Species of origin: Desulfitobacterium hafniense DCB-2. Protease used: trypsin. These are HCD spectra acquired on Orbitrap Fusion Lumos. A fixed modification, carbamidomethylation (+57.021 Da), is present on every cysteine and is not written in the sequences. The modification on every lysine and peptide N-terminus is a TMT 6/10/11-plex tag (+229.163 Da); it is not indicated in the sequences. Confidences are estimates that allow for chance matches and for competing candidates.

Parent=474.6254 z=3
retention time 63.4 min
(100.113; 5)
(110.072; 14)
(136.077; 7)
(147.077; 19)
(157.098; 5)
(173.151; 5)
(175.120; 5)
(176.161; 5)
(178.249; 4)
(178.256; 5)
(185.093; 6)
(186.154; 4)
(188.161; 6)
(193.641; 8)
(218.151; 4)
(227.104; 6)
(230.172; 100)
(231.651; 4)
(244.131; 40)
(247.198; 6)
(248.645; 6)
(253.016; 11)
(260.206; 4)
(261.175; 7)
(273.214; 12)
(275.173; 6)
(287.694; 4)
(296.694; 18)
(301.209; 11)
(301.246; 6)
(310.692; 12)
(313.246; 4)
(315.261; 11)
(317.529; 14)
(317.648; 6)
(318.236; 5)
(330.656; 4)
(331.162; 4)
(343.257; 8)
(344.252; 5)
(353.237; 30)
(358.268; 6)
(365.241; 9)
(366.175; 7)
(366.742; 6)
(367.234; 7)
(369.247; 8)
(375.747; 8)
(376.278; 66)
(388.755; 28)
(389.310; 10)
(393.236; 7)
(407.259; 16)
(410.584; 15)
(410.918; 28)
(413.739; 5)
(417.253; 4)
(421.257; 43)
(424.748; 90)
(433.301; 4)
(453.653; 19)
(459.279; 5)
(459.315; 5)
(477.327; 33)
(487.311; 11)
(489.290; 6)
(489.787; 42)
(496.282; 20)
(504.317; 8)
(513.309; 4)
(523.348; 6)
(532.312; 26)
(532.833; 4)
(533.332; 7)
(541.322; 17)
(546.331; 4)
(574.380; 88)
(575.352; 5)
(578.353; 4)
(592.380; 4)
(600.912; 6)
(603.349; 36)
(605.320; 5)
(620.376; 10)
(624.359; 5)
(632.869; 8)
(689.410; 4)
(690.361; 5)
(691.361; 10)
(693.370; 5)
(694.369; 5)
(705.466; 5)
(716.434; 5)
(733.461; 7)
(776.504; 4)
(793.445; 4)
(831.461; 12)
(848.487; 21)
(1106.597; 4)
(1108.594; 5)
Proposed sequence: RYAIDPTK
Assignment confidence: 0.99
Chemical formula: C59[13C]8H110N14[15N]2O17
Calculated monoisotopic mass: 1420.8444 Da
Precursor mass error: +7.0 ppm
Bond coverage: 7 of 7
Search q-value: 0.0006
Species: Desulfitobacterium hafniense
Residues whose order the peaks leave open: none
Marked peaks:
376.278	y1
477.327	y2
574.380	y3
287.694	y3 2+
689.410	y4
193.641	b1 2+
275.173	b2 2+
620.376	b3
310.692	b3 2+
733.461	b4
367.234	b4 2+
848.487	b5
424.748	b5 2+
358.268	y1-H2O
459.315	y2-H2O
393.236	y5-NH3 2+
532.312	b2-NH3
603.349	b3-NH3
716.434	b4-NH3
831.461	b5-NH3
592.380	a3
705.466	a4
136.077	immonium Y
230.172	cleaved tag